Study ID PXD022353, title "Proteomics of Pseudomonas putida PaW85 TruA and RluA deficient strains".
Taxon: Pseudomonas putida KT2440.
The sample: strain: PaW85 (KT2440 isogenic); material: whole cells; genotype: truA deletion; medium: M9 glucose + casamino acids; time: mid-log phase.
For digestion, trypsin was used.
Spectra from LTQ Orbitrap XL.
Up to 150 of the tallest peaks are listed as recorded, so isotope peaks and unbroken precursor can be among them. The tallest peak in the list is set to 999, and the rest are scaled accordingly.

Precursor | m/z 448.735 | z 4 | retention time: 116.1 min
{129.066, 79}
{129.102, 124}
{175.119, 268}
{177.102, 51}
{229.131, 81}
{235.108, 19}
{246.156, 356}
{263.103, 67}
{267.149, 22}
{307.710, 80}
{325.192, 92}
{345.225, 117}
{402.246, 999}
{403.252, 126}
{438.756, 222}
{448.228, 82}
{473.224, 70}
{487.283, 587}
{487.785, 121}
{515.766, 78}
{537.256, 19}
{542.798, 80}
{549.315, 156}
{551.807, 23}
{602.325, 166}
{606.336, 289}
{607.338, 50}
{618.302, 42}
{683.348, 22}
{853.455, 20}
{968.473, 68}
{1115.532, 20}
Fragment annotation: 402.246 [y4] | 246.156 [y2] | 606.336 [y6] | 175.119 [y1] | 549.315 [y5] | 403.252 [y4 13C] | 345.225 [y3] | 229.131 [y2-NH3] | 129.066 [b2] | 263.103 [int. FD] | 607.338 [y6 13C] | 618.302 [b6] | 235.108 [int. FD-CO] | 537.256 [b10 2+]
Best hit: GAFDARPKDDIGFGVAR [firm]
Modified residues: none; Chemical formula: C79H122N24O24; Monoisotopic mass: 1790.9064 Da; Explained intensity: 58%; Cleavages seen: 9 of 16; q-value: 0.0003; Protein match: Carbohydrate-selective porin (oprB-I, Q88P34); Position in protein: 349-365; Neutral mass: 1790.911 Da